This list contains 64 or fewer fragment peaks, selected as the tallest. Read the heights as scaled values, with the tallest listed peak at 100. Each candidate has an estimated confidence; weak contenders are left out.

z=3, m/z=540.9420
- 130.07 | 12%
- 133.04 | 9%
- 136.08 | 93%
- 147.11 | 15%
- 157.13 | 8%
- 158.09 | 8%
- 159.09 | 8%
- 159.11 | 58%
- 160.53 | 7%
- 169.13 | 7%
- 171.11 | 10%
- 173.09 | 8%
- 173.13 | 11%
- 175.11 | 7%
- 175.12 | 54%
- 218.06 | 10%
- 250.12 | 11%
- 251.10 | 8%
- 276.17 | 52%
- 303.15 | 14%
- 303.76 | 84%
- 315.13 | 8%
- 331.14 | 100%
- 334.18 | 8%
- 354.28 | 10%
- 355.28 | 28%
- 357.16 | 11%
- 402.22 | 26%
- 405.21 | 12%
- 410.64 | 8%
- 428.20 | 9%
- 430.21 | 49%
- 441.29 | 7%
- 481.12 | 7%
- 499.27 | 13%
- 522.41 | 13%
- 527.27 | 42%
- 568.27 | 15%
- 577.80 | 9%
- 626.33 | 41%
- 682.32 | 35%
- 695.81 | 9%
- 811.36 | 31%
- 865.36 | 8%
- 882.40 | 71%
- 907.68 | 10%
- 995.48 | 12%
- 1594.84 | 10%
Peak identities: y1 at 175.12 | y2 at 276.17 | y3 at 405.21 | y4 at 568.27 | y5 at 682.32 | y6 at 811.36 | y7 at 882.40 | y8 at 995.48 | b2 at 218.06 | b3 at 331.14 | b4 at 430.21 | b5 at 527.27 | b6 at 626.33 | y1-NH3 at 158.09 | y7-NH3 at 865.36 | a1 at 133.04 | a3 at 303.15 | a4 at 402.22 | a5 at 499.27 | internal-GL at 171.11 | internal-AEN at 315.13 | Y immonium at 136.08
Best candidate: C[+57.0215]GLVPVLAENYETR - 99%
Modifications: carbamidomethylation on C1 | Monoisotopic mass: 1619.7977 Da | Backbone bonds with an ion: 12 of 13 | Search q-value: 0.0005 | Order taken from the database: C1-G2

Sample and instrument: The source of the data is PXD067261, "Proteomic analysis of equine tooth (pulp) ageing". The sample was prepared from Equus caballus. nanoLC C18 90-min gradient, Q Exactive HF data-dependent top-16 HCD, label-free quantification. Recorded for this sample: material: dental pulp of cheek tooth; extract: guanidine hydrochloride extract. Proteins were subjected to digestion with trypsin. Spectrometer: Q Exactive HF.